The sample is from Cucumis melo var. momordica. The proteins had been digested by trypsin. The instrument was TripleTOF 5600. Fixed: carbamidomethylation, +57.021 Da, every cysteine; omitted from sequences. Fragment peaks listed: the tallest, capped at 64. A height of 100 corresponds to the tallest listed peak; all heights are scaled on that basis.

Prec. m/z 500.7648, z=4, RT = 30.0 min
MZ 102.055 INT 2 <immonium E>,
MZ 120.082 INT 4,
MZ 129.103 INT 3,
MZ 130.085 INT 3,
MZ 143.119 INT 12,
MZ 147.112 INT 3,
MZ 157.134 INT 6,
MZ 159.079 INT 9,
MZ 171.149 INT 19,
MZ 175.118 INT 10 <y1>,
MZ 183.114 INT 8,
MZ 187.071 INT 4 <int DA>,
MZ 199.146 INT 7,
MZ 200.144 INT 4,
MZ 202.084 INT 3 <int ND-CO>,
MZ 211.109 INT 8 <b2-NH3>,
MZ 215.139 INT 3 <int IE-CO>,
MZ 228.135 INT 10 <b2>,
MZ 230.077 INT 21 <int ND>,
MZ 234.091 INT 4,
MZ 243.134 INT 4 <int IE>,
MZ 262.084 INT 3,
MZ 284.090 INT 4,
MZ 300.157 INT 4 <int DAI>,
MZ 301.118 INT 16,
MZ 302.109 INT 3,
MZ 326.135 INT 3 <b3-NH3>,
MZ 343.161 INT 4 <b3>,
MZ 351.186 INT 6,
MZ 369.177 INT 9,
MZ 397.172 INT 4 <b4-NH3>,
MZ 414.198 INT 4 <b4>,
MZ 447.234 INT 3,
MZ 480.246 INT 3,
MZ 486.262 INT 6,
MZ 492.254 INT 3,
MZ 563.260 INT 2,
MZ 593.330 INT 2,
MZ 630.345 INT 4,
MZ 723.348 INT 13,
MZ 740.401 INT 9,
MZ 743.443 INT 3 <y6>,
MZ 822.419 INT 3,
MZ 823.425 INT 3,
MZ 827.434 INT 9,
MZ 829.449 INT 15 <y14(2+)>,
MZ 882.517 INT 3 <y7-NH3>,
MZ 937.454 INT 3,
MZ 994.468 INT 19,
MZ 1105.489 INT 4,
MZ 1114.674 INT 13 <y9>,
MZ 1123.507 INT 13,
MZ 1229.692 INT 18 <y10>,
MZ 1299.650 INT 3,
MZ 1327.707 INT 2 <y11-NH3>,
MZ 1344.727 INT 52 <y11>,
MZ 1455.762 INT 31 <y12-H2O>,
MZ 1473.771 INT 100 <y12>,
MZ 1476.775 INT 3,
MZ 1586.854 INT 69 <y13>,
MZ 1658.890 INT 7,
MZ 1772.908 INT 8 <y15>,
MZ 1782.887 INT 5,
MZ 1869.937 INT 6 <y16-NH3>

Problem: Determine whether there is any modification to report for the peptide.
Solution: No.

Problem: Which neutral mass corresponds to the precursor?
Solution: It is 1999.030 Da, since (m/z − 1.00728) × 4 gives that value.

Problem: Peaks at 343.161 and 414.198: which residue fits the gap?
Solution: Observed difference: 71.037. Matching residue: alanine (A). Residue mass: 71.037.

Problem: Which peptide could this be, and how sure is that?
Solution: LNDAIEDDSKRLENLVR
P(correct): 0.99
Runners-up: none close

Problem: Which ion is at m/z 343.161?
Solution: The m/z 343.161 peak is b3, meaning the first 3 residues (LND), charge 1+.